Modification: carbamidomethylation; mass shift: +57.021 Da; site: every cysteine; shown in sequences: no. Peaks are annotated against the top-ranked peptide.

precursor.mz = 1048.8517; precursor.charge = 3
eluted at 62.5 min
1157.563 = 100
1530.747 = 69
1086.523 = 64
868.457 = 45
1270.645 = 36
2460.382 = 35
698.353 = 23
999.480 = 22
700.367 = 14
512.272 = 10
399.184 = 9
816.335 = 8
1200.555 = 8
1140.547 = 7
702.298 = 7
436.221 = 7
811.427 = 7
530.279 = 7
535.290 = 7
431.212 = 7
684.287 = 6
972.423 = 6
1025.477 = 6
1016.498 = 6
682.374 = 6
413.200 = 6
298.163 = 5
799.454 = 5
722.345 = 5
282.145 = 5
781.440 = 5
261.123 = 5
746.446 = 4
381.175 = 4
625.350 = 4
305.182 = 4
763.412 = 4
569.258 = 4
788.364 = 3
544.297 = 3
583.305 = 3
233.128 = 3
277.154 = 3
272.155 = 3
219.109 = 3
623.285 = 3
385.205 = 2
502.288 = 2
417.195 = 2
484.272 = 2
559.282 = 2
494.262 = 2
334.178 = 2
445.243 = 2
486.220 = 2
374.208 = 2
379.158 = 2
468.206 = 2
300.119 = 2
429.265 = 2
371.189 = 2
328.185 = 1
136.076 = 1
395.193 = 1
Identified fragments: 305.182 [y3]; 436.221 [y4]; 535.290 [y5]; 698.353 [y6]; 811.427 [y7]; 868.457 [y8]; 1086.523 [y10]; 1157.563 [y11]; 1270.645 [y12]; 1530.747 [y14]; 417.195 [b4]; 530.279 [b5]; 799.454 [b8]; 1140.547 [y11-NH3]; 399.184 [b4-H2O]; 512.272 [b5-H2O]; 625.350 [b6-H2O]; 682.374 [b7-H2O]; 781.440 [b8-H2O]; 502.288 [a5]; 233.128 [internal PY-CO]; 261.123 [internal PY]; 277.154 [internal YI]; 371.189 [internal PTTA]; 374.208 [internal PYI]; 385.205 [internal LGVD]; 413.200 [internal VDPT]; 429.265 [internal TTIL]; 431.212 [internal DTTI]; 445.243 [internal PYIA]; 136.076 [Imm-Y]
Rank 1: VDTTILGVDPTTASENPYIASMGIYVMSAK [90%]
Modified residues: none
Error: -2.3 ppm
Matched intensity: 71%
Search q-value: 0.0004
From protein: glucose-1-phosphate adenylyltransferase (PPAR00522_LOCUS19355, A0A7S0VIW4)
Location: 13-42
Observed mass: 3143.533 Da
Stretches of unproven order: V1-T4, L6-V8, D9-N16, P17-Y18, S21-M22, S28-K30

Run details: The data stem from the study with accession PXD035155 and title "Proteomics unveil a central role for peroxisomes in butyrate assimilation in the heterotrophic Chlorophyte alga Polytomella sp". Sample organism: Polytomella sp. SAG 198.80. The sample: strain: SAG 198.80; material: cells; medium: HBP medium with butyrate (1 gC/L); time: exponential growth phase. The proteins underwent trypsin digestion. Instrument | Q Exactive HF.